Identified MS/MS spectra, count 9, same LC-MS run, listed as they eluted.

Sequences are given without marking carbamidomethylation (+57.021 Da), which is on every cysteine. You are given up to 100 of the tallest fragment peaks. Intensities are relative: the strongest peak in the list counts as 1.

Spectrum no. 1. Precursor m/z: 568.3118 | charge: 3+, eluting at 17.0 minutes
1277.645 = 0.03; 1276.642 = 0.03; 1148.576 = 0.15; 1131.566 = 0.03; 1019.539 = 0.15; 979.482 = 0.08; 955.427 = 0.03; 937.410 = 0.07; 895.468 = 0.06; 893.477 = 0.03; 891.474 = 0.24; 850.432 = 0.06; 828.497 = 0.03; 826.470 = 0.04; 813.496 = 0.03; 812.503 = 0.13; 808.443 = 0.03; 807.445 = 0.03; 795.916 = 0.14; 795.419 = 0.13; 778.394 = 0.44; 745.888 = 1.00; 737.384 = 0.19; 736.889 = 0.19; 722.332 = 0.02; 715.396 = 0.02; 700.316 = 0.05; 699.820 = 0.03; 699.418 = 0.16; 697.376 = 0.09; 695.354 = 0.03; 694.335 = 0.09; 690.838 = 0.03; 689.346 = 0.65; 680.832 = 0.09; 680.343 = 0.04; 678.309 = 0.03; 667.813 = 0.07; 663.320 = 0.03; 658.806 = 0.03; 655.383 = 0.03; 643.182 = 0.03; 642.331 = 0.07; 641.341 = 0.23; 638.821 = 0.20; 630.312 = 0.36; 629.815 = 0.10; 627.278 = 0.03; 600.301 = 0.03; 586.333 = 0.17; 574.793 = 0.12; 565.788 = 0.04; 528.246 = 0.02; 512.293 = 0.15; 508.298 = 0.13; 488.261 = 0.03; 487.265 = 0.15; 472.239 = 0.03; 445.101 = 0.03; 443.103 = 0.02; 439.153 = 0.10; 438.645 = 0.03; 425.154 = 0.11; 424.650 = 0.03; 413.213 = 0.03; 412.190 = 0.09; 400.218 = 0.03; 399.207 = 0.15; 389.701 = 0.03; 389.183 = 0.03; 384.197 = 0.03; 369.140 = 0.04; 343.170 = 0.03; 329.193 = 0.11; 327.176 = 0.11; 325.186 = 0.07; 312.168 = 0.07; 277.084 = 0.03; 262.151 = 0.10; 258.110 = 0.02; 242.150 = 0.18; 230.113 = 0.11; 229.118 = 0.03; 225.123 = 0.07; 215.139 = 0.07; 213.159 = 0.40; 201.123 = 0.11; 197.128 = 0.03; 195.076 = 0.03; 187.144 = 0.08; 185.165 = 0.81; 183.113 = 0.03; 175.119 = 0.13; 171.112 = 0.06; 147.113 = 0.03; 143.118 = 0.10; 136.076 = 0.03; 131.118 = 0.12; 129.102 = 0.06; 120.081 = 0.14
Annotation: y(1) at 175.119; y(2) at 262.151; y(3) at 399.207; y(4) at 512.293; y(5) at 641.341; y(6) at 778.394; y(6)++ at 389.701; y(7) at 891.474; y(8) at 1019.539; y(9) at 1148.576; y(9)++ at 574.793; y(10) at 1276.642; y(10)++ at 638.821; y(11)++ at 689.346; y(12)++ at 745.888; y(13)++ at 795.419; b(2) at 213.159; y(5)-H2O++ at 312.168; y(9)-NH3 at 1131.566; y(9)-H2O++ at 565.788; y(10)-H2O++ at 629.815; y(10)-NH3++ at 630.312; y(11)-H2O++ at 680.343; y(11)-NH3++ at 680.832; y(12)-H2O++ at 736.889; y(12)-NH3++ at 737.384; a(2) at 185.165; internal LT-CO at 187.144; internal LT-H2O at 197.128; internal LT at 215.139; internal TQ at 230.113; internal QL at 242.150; internal QE at 258.110; internal LTQE at 472.239; y(13)++ 13C at 795.916; y(10) 13C at 1277.645
Ranked matches:
- LVLTQEQLHQ(deam)LHSR [very high, 99%]
Mods: deamidation on Q10
Error: -1.6 ppm
Cleavages seen: 13 of 13

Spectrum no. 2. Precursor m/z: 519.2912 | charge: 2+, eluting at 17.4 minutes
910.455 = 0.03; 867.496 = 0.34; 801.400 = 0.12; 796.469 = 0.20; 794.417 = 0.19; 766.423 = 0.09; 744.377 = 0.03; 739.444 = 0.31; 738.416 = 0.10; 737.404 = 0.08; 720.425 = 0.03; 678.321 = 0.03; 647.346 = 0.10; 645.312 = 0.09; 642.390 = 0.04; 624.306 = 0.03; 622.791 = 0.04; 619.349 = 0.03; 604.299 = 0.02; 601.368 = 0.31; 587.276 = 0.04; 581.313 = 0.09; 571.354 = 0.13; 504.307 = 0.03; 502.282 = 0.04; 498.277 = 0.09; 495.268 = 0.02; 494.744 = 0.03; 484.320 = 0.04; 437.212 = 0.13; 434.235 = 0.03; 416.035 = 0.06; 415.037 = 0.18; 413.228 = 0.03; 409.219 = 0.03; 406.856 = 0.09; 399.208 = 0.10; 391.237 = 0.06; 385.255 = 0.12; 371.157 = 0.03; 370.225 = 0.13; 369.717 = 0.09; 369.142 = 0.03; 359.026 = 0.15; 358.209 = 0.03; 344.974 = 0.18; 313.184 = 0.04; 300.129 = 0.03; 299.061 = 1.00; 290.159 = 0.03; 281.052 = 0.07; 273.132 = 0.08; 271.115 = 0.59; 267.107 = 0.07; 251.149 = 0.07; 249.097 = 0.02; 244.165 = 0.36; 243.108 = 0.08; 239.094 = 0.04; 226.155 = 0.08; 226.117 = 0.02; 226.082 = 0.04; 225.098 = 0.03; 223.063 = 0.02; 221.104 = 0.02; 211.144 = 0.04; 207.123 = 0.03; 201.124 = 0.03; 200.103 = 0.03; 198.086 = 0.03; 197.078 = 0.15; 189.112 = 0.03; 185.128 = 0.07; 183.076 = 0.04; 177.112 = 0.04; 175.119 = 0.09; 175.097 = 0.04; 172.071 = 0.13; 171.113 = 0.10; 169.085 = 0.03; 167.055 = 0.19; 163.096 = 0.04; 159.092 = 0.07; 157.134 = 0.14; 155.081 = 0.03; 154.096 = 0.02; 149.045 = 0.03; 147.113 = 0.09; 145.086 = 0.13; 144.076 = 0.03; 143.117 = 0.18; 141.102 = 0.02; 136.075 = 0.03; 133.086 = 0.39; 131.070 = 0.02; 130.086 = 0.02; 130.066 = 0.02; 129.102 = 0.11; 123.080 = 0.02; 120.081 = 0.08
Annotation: y(1) at 175.119; y(3) at 385.255; y(4) at 484.320; y(5) at 571.354; y(6) at 642.390; y(7) at 739.444; y(7)++ at 370.225; y(8) at 796.469; y(9) at 867.496; y(6)-NH3++ at 313.184
Ranked matches:
- (ac)-QAGPASVPLR [very high, 99%]
Mods: acetylation on the N-terminus
Error: +1.3 ppm
Cleavages seen: 8 of 9
Probable second peptide in the scan: GLEHPLFPK, 2+, precursor 519.29. Ions: y(1) at 147.113; b(2) at 171.113; y(2) at 244.165; b(4) at 437.212; y(5) at 601.368; b(6) at 647.346; b(7) at 794.417

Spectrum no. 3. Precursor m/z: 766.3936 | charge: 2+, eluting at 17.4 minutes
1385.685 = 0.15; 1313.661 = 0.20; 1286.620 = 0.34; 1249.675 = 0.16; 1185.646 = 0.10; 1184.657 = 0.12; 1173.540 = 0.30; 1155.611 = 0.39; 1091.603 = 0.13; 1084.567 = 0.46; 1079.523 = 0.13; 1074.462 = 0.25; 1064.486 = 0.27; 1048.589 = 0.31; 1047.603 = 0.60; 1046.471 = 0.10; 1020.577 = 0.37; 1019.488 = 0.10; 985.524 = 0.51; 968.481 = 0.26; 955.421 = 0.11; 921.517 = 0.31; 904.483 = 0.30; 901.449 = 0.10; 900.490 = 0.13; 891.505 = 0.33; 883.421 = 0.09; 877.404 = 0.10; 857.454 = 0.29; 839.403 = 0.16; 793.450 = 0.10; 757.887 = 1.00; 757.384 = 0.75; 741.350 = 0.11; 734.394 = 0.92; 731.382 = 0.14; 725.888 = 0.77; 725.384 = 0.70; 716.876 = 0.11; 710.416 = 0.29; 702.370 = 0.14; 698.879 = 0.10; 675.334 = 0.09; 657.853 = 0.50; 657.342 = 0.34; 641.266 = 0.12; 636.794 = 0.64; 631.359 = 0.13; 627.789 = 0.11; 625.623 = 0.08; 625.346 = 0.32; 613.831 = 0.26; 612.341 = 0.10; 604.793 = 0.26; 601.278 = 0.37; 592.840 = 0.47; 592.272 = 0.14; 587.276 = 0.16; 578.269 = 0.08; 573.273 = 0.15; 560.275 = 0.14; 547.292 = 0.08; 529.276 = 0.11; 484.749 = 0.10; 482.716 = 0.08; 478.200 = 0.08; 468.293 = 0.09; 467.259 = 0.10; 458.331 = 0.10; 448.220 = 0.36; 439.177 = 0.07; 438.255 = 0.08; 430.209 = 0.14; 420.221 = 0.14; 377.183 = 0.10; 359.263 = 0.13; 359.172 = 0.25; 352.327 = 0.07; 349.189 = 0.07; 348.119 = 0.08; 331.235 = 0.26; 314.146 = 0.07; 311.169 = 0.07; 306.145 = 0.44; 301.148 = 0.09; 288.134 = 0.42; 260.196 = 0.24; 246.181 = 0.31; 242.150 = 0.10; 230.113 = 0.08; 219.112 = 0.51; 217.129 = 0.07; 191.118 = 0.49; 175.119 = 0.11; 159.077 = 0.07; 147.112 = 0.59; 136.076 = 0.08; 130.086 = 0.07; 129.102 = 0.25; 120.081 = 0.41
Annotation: y(1) at 147.112; y(2) at 246.181; y(3) at 359.263; y(4) at 458.331; y(6) at 710.416; y(7) at 857.454; y(8) at 985.524; y(9) at 1084.567; y(10) at 1155.611; y(11)++ at 613.831; y(12)++ at 657.342; b(2) at 219.112; b(3) at 306.145; b(4) at 377.183; b(5) at 448.220; b(6) at 547.292; b(7) at 675.334; b(10) at 1074.462; b(11) at 1173.540; b(11)++ at 587.276; b(12) at 1286.620; b(13) at 1385.685; y(1)-H2O at 129.102; y(1)-NH3 at 130.086; y(7)-CH4SO at 793.450; y(7)-H2O++ at 420.221; y(8)-CH4SO at 921.517; y(8)-NH3 at 968.481; y(8)-NH3++ at 484.749; y(9)-CH4SO at 1020.577; y(12)-CH4SO++ at 625.346; b(3)-H2O at 288.134; b(4)-H2O at 359.172; b(5)-H2O at 430.209; b(6)-H2O at 529.276; b(11)-H2O++ at 578.269; a(2) at 191.118; a(4) at 349.189; a(10) at 1046.471; parent-H2O++ at 757.384; parent-NH3++ at 757.887; internal SA at 159.077; internal SAA at 230.113; internal AAV at 242.150; imm. F at 120.081
Ranked matches:
- AFSAAVQM(ox)HDVLVK [high, 90%]
Mods: oxidation on M8
Error: -9.0 ppm
Cleavages seen: 11 of 13

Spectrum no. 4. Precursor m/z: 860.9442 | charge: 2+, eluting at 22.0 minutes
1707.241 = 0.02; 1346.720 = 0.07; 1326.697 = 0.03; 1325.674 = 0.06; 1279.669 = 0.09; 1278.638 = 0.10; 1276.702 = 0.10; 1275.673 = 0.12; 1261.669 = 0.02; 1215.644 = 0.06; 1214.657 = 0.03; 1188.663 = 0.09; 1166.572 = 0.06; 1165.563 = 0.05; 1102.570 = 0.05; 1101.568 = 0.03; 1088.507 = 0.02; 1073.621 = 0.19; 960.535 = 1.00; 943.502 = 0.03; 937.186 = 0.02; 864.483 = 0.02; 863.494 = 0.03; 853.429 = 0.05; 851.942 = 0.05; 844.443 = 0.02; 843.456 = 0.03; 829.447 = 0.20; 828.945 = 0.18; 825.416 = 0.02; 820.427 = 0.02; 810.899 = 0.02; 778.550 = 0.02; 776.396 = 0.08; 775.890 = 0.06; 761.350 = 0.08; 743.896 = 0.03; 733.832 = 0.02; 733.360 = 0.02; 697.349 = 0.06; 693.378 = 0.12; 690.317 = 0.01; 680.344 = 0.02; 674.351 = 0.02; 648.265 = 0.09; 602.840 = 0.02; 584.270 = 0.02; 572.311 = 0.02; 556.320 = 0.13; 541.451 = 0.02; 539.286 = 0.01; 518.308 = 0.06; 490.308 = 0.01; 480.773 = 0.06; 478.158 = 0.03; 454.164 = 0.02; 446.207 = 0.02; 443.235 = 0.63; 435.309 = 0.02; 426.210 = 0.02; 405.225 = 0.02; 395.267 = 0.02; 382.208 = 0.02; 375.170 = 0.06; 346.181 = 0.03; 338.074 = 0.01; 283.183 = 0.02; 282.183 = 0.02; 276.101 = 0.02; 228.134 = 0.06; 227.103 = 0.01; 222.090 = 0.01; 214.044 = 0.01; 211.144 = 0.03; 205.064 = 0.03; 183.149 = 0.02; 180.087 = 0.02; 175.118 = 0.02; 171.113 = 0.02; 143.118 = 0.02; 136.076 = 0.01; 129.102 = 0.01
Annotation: y(1) at 175.118; y(4) at 346.181; y(5) at 443.235; y(6) at 556.320; y(7) at 693.378; y(9) at 863.494; y(10) at 960.535; y(10)++ at 480.773; y(11) at 1073.621; y(12) at 1188.663; y(13) at 1275.673; y(14) at 1346.720; y(16)++ at 775.890; y(17)++ at 825.416; b(2) at 171.113; b(3) at 228.134; b(4) at 375.170; b(5) at 446.207; b(7) at 648.265; b(8) at 761.350; b(12) at 1165.563; b(13) at 1278.638; y(5)-NH3 at 426.210; y(6)-NH3 at 539.286; y(10)-NH3 at 943.502; y(16)-CH4SO++ at 743.896; b(5)-CH4SO at 382.208; b(7)-CH4SO at 584.270; b(8)-CH4SO at 697.349; b(12)-CH4SO at 1101.568; b(13)-CH4SO at 1214.657; a(2) at 143.118; parent-CH4SO++ at 828.945; parent-H2O++ at 851.942; internal IP-CO at 183.149; internal GM(ox) at 205.064; internal IP at 211.144; internal GM(ox)A at 276.101; internal PGLH at 405.225; internal PGLHL at 518.308; y(16)++ 13C at 776.396; parent-CH4SO++ 13C at 829.447; b(12) 13C at 1166.572
Ranked matches:
- AVGM(ox)ASDIPGLHLPGGGR [very high, 99%]
Mods: oxidation on M4
Error: +0.7 ppm
Cleavages seen: 14 of 17

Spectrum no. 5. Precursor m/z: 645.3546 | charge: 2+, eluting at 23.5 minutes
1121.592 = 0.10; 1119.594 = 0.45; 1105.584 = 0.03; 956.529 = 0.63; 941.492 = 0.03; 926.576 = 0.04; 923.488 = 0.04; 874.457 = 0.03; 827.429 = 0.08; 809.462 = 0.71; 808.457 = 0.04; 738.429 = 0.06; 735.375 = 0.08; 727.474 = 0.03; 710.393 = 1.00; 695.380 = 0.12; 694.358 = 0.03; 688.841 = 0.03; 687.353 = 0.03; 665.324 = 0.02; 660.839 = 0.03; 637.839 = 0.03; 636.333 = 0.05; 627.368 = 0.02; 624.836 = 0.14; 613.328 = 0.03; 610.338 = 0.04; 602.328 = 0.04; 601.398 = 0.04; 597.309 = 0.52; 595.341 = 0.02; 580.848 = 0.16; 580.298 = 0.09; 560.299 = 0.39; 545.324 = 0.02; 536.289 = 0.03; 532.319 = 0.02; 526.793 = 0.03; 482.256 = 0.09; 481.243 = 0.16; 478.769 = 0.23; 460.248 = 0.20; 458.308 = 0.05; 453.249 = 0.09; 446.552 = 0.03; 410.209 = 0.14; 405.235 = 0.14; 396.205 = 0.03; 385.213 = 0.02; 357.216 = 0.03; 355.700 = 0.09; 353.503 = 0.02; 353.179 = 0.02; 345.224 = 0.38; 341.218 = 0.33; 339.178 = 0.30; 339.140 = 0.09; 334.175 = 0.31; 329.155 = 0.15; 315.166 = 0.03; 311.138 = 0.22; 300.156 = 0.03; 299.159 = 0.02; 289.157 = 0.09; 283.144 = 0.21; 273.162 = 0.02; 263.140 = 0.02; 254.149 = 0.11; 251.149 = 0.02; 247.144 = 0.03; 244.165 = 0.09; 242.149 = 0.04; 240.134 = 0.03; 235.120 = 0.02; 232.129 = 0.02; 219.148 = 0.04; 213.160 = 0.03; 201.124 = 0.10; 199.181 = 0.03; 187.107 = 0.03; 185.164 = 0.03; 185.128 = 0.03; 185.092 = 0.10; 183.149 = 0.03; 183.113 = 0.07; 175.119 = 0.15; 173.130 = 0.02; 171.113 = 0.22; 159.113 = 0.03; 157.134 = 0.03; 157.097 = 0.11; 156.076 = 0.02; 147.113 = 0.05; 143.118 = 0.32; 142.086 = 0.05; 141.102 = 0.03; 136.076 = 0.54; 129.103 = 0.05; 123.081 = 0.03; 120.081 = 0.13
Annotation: y(1) at 175.119; y(3) at 345.224; y(4) at 460.248; y(5) at 597.309; y(5)++ at 299.159; y(6) at 710.393; y(6)++ at 355.700; y(7) at 809.462; y(7)++ at 405.235; y(8) at 956.529; y(8)++ at 478.769; y(9) at 1119.594; y(9)++ at 560.299; b(2) at 171.113; b(3) at 334.175; b(4) at 481.243; a(2) at 143.118; a(4) at 453.249; internal VL-CO at 185.164; internal VL at 213.160; internal FV-CO at 219.148; internal FV at 247.144; internal LH at 251.149; internal VY at 263.140; internal YF-CO at 283.144; internal YF at 311.138; internal VYF at 410.209; imm. F at 120.081; imm. Y at 136.076
Ranked matches:
- AVYFVLHDGLR [very high, 99%]
Mods: none
Error: +1.4 ppm
Cleavages seen: 8 of 10

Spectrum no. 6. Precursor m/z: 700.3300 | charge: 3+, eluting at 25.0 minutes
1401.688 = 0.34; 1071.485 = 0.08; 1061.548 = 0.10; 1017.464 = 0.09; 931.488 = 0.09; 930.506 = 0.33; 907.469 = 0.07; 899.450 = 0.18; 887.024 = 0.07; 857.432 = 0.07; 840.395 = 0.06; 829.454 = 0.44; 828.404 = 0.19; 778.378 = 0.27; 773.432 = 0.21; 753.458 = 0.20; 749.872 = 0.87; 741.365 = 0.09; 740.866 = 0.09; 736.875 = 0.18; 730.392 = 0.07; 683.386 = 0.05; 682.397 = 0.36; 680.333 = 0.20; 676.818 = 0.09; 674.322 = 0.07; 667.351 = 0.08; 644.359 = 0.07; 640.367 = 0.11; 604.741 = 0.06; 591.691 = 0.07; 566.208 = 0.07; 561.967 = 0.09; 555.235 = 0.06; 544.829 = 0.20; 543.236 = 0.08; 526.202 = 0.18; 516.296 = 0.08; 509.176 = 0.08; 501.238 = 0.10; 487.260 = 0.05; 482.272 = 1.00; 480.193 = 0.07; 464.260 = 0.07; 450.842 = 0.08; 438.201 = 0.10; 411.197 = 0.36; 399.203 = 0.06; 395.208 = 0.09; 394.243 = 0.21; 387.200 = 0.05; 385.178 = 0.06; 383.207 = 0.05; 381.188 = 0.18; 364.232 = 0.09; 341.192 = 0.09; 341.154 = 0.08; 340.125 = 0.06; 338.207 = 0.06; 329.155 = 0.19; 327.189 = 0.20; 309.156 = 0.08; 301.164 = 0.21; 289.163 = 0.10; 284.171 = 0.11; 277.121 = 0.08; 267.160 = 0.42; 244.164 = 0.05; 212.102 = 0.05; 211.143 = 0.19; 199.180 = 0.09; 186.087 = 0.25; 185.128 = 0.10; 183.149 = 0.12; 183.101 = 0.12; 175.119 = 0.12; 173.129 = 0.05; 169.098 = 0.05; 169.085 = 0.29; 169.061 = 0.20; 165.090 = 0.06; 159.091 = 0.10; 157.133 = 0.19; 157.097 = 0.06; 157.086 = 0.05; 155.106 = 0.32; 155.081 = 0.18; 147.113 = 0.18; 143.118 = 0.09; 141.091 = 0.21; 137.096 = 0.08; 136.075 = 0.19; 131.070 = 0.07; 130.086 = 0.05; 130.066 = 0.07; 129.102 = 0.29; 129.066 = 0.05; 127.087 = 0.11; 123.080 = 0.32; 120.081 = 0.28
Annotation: y(1) at 147.113; y(2) at 284.171; y(4) at 482.272; y(6) at 682.397; y(7) at 829.454; y(8) at 930.506; y(9) at 1061.548; y(13) at 1401.688; y(14)++ at 749.872; y(15)++ at 778.378; b(2) at 186.087; b(5) at 543.236; y(1)-H2O at 129.102; y(1)-NH3 at 130.086; y(4)-H2O at 464.260; y(14)-H2O++ at 740.866; y(14)-NH3++ at 741.365; b(2)-NH3 at 169.061; b(4)-NH3 at 340.125; b(5)-NH3 at 526.202; internal PGG at 212.102; internal GPPG at 309.156; internal PPGGE at 438.201; imm. F at 120.081; imm. W at 159.091
Ranked matches:
- GQGNWGPPGGEMTFSIPTHK isolated at M+1 [high, 85%]
- none of these [very low, 15%]
Mods: none
Cleavages seen: 11 of 19

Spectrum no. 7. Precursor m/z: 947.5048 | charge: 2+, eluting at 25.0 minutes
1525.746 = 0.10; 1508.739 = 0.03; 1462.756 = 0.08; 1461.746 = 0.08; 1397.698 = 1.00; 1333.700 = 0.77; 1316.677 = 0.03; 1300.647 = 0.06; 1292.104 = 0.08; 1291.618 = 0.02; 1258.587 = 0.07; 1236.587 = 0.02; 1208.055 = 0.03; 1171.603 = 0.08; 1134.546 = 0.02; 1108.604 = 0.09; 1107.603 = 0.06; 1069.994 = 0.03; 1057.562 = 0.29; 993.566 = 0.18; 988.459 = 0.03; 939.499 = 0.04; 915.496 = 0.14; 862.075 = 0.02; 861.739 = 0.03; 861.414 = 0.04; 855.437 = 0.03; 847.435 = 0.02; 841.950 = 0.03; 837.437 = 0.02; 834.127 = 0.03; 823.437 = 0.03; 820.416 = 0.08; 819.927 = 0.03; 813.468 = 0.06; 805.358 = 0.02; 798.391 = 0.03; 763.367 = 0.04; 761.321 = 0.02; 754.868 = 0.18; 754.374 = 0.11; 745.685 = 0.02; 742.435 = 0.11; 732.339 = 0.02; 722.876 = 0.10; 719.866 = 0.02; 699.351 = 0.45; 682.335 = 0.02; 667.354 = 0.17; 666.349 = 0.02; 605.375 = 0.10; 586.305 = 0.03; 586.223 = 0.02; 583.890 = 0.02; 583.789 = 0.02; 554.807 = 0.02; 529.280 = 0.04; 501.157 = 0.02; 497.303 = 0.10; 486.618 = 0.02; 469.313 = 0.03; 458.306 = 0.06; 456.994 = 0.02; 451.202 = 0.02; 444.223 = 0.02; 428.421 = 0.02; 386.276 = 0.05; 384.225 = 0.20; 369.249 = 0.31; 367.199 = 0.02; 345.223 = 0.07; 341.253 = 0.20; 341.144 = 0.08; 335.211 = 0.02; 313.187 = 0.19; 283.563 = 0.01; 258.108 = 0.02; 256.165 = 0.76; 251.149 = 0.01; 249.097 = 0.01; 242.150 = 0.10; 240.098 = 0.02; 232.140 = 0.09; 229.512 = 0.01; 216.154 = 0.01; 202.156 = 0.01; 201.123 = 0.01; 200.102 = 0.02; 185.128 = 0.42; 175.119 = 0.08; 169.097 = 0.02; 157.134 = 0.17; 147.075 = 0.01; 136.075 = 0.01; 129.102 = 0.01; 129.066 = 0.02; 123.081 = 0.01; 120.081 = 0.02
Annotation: y(1) at 175.119; y(2) at 232.140; y(3) at 345.223; y(4) at 458.306; y(5) at 605.375; y(6) at 742.435; y(7) at 813.468; y(9) at 1057.562; y(9)++ at 529.280; y(10) at 1171.603; y(10)++ at 586.305; y(11) at 1300.647; y(12) at 1397.698; y(12)++ at 699.351; y(13) at 1525.746; y(14)++ at 819.927; y(15)++ at 855.437; b(2) at 185.128; b(3) at 256.165; b(4) at 369.249; b(5) at 497.303; b(8) at 837.437; y(9)-CH4SO at 993.566; y(10)-CH4SO at 1107.603; y(12)-CH4SO at 1333.700; y(12)-CH4SO++ at 667.354; y(13)-NH3 at 1508.739; y(13)-H2O++ at 754.374; y(13)-NH3++ at 754.868; y(15)-CH4SO++ at 823.437; b(8)-NH3 at 820.416; b(11)-H2O at 1134.546; a(2) at 157.134; a(4) at 341.253; a(5) at 469.313; parent-CH4SO++ at 915.496; internal LQ at 242.150; internal ALQ at 313.187; internal PEN at 341.144; imm. F at 120.081
Ranked matches:
- AIALQPENPM(ox)AHFLLGR [very high, 99%]
Mods: oxidation on M10
Error: +1.0 ppm
Cleavages seen: 14 of 16

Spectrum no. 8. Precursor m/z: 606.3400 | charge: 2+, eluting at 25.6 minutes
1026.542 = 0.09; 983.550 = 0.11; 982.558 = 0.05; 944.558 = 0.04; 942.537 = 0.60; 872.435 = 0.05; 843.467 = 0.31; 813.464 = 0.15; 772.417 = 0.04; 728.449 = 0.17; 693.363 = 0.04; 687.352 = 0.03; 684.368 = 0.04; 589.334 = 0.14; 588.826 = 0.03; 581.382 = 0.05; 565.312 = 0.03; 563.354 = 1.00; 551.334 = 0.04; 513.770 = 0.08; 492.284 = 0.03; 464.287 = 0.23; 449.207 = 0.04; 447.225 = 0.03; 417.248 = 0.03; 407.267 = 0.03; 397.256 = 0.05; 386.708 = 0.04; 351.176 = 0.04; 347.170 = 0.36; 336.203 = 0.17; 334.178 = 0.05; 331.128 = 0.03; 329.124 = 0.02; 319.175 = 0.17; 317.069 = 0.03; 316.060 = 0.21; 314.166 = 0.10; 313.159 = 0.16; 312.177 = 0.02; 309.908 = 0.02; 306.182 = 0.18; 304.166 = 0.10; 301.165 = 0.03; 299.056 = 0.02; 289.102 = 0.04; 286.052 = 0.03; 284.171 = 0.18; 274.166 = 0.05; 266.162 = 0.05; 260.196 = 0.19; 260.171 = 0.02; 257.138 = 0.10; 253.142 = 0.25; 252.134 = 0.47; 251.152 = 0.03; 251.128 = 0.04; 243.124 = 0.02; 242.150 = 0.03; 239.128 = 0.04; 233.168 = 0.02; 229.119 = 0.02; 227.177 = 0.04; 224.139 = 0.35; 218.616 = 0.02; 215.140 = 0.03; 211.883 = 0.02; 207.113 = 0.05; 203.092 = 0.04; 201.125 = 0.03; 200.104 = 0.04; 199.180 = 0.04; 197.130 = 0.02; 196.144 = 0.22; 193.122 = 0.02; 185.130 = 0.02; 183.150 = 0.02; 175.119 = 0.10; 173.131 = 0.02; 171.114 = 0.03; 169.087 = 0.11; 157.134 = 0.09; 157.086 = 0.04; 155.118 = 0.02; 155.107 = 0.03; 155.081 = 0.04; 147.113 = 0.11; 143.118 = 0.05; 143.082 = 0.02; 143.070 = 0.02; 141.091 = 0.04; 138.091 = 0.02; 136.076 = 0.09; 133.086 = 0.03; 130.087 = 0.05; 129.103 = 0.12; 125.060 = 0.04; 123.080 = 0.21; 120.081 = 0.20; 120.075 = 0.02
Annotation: y(1) at 147.113; y(2) at 284.171; y(3) at 397.256; y(5) at 581.382; y(6) at 728.449; y(7) at 843.467; y(8) at 942.537; y(1)-H2O at 129.103; y(1)-NH3 at 130.087; y(2)-H2O at 266.162; b(2)-H2O at 252.134; a(2) at 242.150; internal DFAL at 447.225; imm. F at 120.081
Ranked matches:
- (ac)-LNVDFALIHK [very high, 99%]
Mods: acetylation on the N-terminus
Error: -4.6 ppm
Cleavages seen: 7 of 9

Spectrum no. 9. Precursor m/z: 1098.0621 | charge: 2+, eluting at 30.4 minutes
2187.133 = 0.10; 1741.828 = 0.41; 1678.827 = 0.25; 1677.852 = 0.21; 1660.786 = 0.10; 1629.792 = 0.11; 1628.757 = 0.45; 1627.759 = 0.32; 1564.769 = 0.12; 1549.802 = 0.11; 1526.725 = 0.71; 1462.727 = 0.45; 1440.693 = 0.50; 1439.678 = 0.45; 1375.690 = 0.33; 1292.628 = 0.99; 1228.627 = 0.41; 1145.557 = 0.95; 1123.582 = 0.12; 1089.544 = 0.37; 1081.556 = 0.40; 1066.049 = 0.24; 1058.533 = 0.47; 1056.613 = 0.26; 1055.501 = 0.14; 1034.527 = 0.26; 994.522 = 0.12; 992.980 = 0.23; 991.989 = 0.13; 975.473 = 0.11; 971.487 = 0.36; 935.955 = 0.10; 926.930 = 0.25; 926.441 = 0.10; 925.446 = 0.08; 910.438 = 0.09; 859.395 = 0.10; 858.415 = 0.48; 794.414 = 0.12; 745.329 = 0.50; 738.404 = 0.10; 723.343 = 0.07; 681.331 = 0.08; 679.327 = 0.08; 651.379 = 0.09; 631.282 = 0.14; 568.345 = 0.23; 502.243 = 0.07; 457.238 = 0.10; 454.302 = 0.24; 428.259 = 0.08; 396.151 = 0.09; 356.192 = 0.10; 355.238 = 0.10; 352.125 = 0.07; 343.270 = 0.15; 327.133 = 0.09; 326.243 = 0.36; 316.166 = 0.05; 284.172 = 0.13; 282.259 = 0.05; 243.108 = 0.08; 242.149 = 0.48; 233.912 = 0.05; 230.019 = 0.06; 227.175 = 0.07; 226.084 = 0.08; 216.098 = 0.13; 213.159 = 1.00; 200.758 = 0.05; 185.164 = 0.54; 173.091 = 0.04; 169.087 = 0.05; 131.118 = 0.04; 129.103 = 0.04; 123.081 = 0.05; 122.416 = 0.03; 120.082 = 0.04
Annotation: y(2) at 284.172; y(4) at 502.243; y(5) at 631.282; y(6) at 745.329; y(7) at 858.415; y(8) at 971.487; y(9) at 1058.533; y(10) at 1145.557; y(11) at 1292.628; y(12) at 1439.678; y(13) at 1526.725; y(14) at 1627.759; y(15) at 1741.828; y(17)++ at 991.989; b(2) at 213.159; b(3) at 326.243; b(4) at 454.302; b(5) at 568.345; y(1)-H2O at 129.103; y(6)-CH4SO at 681.331; y(7)-CH4SO at 794.414; y(10)-CH4SO at 1081.556; y(11)-CH4SO at 1228.627; y(12)-CH4SO at 1375.690; y(13)-CH4SO at 1462.727; y(16)-H2O++ at 926.441; y(16)-NH3++ at 926.930; b(6)-H2O at 651.379; b(7)-H2O at 738.404; a(2) at 185.164; parent-NH3++ at 1089.544; internal NT at 216.098; internal LL at 227.175; internal LQ at 242.149; internal QN at 243.108; internal LQN at 356.192; internal LQNT at 457.238; imm. F at 120.082; y(12) 13C at 1440.693; y(14) 13C at 1628.757
Ranked matches:
- VLLQNTSFFSSLLNEM(ox)AHK [very high, 99%]
Mods: oxidation on M16
Error: +0.2 ppm
Cleavages seen: 15 of 18

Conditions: Origin (species): Homo sapiens. Sample conditions: run type: fraction series; strain: HEK293; material: cells; fraction: 16. Protein cleavage by trypsin. Peptide fragmentation: HCD.